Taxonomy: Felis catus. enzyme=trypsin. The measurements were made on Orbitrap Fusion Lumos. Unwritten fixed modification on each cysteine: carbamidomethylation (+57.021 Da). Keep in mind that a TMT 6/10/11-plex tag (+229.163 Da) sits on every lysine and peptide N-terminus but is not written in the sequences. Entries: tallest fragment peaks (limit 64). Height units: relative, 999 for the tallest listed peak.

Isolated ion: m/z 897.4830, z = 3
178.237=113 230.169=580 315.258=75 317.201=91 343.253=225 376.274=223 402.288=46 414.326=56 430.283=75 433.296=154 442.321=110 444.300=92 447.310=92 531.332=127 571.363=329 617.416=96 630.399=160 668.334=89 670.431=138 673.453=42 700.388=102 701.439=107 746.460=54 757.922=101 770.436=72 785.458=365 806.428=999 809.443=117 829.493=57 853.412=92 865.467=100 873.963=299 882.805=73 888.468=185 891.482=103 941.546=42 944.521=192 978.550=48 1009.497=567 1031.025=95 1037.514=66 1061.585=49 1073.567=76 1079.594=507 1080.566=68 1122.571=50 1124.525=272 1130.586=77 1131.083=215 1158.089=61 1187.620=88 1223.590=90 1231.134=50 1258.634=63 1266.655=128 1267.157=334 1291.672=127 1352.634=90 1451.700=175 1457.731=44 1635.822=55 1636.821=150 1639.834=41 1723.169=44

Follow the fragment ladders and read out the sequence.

Precursor (3+) at m/z 897.4830: neutral mass 2689.427 Da.

Here is the y series, read from the C-terminus and starting from water plus a proton (19.018):
y1 376.274: +357.256 = K(+229.16)
y2 447.310: +71.036 = A
y4 617.416: +170.106 = tentatively A + V, or G + L/I, order unknown
y5 746.460: +129.044 = E
y7 978.550: +232.090 = tentatively M + T, order unknown
y8 1079.594: +101.044 = T
y10 1291.672: +212.078 = tentatively D + P, order unknown
Spacing between the final y ion and MH+: 1398.76 = a stretch that the mass alone does not identify

Starting from a proton (1.007), the b series reads from the N-terminus:
b1 317.201: +316.194 = S with the terminal +229.16
b2 430.283: +113.082 = L/I
b3 531.332: +101.049 = T
b4 630.399: +99.067 = V
b5 701.439: +71.040 = A
b6 829.493: +128.054 = Q
b7 944.521: +115.028 = D
b8 1073.567: +129.046 = E
b9 1130.586: +57.019 = G

The complement of y 1291.672 lies 269.18 from b 1130.586: tentatively L/I + R, order unknown

These steps get as far as SLTVAQDEG[269.18 Da][212.078 Da]T[232.090 Da]E[170.106 Da]AK, leaving the gaps open. Mass does not tell L from I, so L stands for either.

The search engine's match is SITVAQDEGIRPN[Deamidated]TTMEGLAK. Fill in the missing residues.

Gap 269.18 -> IR (269.185)
Gap 212.078 -> PN[Deamidated] (212.080)
Gap 232.090 -> TM (232.088)
Gap 170.106 -> GL (170.106)
Total: 2689.436 Da calculated, 2689.427 Da from the precursor.

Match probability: 99%
Ions assigned: [(376.274, "y1 +K"), (447.310, "y2 +A"), (617.416, "y4 +GL"), (746.460, "y5 +E"), (978.550, "y7 +TM"), (1079.594, "y8 +T"), (1291.672, "y10 +PN[Deamidated]"), (809.443, "y13++ +GIR"), (873.963, "y14++ +E"), (1031.025, "y17++ +AQD"), (1080.566, "y18++ +V"), (1131.083, "y19++ +T"), (1187.620, "y20++ +I"), (317.201, "b1 +S"), (430.283, "b2 +I"), (531.332, "b3 +T"), (630.399, "b4 +V"), (701.439, "b5 +A"), (829.493, "b6 +Q"), (944.521, "b7 +D"), (1073.567, "b8 +E"), (1130.586, "b9 +G"), (700.388, "b11++ +IR"), (806.428, "b13++ +PN[Deamidated]"), (1037.514, "b17++"), (1122.571, "b19++ +GL"), (1158.089, "b20++ +A"), (1061.585, "y8-H2O"), (402.288, "a2"), (891.482, "precursor-H2O+++"), (230.169, "intact tag")]